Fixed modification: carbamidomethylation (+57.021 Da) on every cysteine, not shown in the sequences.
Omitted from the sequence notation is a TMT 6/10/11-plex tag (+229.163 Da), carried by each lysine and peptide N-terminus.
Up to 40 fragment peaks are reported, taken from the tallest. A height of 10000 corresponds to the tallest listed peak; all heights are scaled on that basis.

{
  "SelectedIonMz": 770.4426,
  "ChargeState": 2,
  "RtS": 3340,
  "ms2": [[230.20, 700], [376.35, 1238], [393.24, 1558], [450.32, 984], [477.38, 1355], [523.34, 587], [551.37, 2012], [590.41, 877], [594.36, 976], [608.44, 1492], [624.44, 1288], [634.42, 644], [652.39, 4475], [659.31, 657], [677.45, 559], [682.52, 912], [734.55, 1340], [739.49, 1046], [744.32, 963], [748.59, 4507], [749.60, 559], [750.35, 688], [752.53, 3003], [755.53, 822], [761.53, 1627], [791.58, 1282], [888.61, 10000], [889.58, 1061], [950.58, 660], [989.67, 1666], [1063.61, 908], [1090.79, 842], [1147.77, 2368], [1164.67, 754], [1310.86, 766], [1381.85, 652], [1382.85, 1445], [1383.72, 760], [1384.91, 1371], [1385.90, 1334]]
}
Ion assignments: {"888.61": "y7", "652.39": "b4", "1147.77": "y10", "551.37": "b3", "989.67": "y8", "761.53": "prec-H2O^2", "393.24": "b1", "477.38": "y2", "734.55": "y5", "624.44": "a4", "791.58": "y6", "376.35": "y1", "889.58": "y7 M+1", "450.32": "b2", "1063.61": "b9", "590.41": "y3", "1090.79": "y9", "1164.67": "b10", "950.58": "b8", "634.42": "b4-H2O", "523.34": "a3", "677.45": "y4"}
Plausible peptides:
- YGTTPGGSITK: 0.99
Modified residues: only the fixed ones
Error: -0.2 ppm
Cleavages seen: 10 of 10
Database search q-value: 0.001
Order taken from the database: none

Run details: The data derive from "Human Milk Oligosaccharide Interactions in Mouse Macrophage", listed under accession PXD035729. Sampled organism(s): Mus musculus. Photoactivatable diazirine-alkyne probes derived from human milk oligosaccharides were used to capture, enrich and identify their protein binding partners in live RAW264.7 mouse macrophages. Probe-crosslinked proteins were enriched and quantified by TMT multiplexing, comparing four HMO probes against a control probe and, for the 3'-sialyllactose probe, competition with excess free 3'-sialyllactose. Experimental condition: strain: RAW 264.7; material: macrophage cells; extract: streptavidin enrichment of probe-crosslinked proteins. Proteins were subjected to digestion with trypsin. Fragmentation type: CID. Expect fragment mass errors of up to 0.5 m/z.